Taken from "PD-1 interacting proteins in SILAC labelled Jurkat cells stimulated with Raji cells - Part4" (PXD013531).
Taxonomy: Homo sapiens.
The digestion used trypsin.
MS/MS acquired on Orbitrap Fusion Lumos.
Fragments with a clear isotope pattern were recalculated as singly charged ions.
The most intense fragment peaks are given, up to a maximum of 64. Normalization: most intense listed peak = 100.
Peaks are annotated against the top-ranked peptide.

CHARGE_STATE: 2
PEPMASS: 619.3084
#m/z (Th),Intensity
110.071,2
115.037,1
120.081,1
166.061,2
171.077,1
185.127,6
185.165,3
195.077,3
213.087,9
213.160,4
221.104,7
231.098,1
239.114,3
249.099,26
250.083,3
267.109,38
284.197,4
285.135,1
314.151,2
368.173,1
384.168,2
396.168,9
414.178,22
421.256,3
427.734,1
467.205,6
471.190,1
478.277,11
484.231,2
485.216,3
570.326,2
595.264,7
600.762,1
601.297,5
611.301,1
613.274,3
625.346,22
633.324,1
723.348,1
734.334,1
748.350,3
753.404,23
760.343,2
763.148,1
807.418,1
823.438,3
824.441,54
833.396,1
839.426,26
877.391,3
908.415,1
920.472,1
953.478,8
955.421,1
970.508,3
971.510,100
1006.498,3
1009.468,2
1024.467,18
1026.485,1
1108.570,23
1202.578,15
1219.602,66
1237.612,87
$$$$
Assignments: y1 = 185.127 | y2 = 284.197 | y3 = 421.256 | y4 = 478.277 | y5 = 625.346 | y6 = 753.404 | y7 = 824.441 | y8 = 971.510 | y9 = 1108.570 | b2 = 267.109 | b3 = 414.178 | b4 = 485.216 | b5 = 613.274 | b6 = 760.343 | y7-NH3 = 807.418 | b2-H2O = 249.099 | b3-H2O = 396.168 | b4-H2O = 467.205 | b5-H2O = 595.264 | a2 = 239.114 | precursor = 1237.612 | HF internal = 285.135 | HFAQ internal = 484.231 | imm H = 110.071 | imm F = 120.081
Sequences that fit:
1. EHFAQFGHVR[+10.0083]: high
Modifications: a heavy SILAC label on R10
Elemental formula: C50[13C]6H78N14[15N]4O14
Calculated mass: 1236.6028 Da
Mass error: -0.4 ppm
Explained intensity: 68%
Bond coverage: 9 of 9
Protein: SRA stem-loop-interacting RNA-binding protein, mitochondrial (SLIRP, Q9GZT3)
Location: 37-46
Taxon: Homo sapiens
Measured neutral mass: 1236.602 Da
Order not shown by the fragments: none